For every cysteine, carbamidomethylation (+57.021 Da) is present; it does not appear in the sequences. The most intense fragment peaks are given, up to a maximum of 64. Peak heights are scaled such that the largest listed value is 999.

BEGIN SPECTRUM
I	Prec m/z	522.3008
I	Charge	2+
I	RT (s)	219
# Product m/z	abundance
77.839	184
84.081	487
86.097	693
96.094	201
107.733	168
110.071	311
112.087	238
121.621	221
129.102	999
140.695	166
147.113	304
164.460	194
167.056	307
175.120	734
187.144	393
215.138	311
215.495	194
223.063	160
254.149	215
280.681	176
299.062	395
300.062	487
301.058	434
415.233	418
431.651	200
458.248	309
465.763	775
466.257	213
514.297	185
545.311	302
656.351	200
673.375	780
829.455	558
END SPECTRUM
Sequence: LTGVQQGGKR (98%)
Modifications: none | Theoretical neutral mass: 1042.5883 Da | Intensity explained: 51% | Bond coverage: 5 of 9 | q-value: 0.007 | From protein: Catalase core domain-containing protein (ASPBRDRAFT_208500, A0A1L9UDN4) | Residues: 43-52 | Stretches of unproven order: G3-V4, Q6-K9
Assignments:
| m/z | ion |
|---|---|
| 175.120 | y1 |
| 545.311 | y5 |
| 673.375 | y6 |
| 829.455 | y8 |
| 415.233 | y8++ |
| 465.763 | y9++ |
| 215.138 | b2 |
| 656.351 | y6-NH3 |
| 254.149 | b3-H2O |
| 187.144 | a2 |
| 84.081 | immonium K-NH3 |
| 86.097 | immonium L/I |
| 112.087 | immonium R-NH3 |

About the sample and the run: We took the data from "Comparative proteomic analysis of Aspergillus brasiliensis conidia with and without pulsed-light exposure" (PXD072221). In terms of species, the sample is from Aspergillus brasiliensis CBS 101740. The sample: strain: CBS 101740; material: conidia; treatment: untreated control; dose: 0 J/cm2. Peptides were generated by digestion with trypsin. These spectra were measured on Q Exactive HF.